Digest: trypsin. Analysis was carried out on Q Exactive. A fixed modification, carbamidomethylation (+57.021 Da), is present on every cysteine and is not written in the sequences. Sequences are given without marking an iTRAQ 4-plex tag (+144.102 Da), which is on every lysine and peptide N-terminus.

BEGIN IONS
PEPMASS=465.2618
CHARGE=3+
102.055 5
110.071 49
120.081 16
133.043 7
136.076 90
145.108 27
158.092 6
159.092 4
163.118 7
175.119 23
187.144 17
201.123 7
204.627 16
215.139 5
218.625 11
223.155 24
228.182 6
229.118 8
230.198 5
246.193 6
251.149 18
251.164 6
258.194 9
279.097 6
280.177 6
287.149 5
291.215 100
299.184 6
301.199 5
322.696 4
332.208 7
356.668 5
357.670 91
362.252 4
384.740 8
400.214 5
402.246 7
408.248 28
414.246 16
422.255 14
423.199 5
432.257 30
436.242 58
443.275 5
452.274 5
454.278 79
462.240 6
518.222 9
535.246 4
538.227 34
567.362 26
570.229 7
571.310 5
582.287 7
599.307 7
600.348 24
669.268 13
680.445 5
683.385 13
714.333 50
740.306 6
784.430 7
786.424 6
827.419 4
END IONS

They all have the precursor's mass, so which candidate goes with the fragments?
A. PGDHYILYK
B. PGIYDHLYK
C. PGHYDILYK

Answer: C, PGHYDILYK.

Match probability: 99%
Peak annotations:
  291.215 y1
  357.670 b5++
  136.076 imm Y
  454.278 y2
  436.242 b3
  714.333 b5
  110.071 imm H
  408.248 a3
  145.108 tag ion
  567.362 y3
  218.625 b3++
  229.118 int(DI)
  201.123 int(DI-CO)
  599.307 b4
  279.097 int(YD)
  299.184 b2
  571.310 a4
  680.445 y4
  827.419 b6